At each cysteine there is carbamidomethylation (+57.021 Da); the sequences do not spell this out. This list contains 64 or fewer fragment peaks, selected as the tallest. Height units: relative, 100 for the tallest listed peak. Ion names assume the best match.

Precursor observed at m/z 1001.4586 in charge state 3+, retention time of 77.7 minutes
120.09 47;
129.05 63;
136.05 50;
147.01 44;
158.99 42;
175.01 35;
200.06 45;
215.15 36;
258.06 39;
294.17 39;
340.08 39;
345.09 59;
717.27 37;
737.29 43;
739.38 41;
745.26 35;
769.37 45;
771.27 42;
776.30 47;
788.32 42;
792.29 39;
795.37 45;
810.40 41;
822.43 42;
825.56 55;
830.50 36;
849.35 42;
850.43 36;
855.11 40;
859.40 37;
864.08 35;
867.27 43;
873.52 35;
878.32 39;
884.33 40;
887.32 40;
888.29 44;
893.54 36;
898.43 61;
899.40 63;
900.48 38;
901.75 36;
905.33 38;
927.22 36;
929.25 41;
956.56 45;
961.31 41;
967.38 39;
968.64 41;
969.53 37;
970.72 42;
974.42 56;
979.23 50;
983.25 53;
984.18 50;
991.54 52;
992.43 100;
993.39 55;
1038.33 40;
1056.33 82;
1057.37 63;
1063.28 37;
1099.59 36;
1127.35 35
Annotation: 120.09 [imm(F)], 175.01 [y1], 200.06 [a2], 769.37 [y6], 830.50 [b14(2+)], 884.33 [b8], 888.29 [b15(2+)], 898.43 [y7], 974.42 [b17(2+)], 1056.33 [y9], 1057.37 [y9 iso1], 1127.35 [y10]
Best hit: QVEVDGQQCM[Oxidation]LEILDTAGTEQFTAM[Oxidation]R
Reliability: uncertain, 60%
Neutral mass: 3001.354 Da

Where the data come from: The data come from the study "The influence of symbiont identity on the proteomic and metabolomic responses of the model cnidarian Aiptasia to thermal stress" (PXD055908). The sample was sourced from Exaiptasia diaphana. Conditions of this sample: material: host tissue fraction (symbionts removed). Protease: trypsin. Mass spectrometer Orbitrap Fusion Lumos, fragmentation HCD. MS2 resolution: low (0.5 m/z tolerance).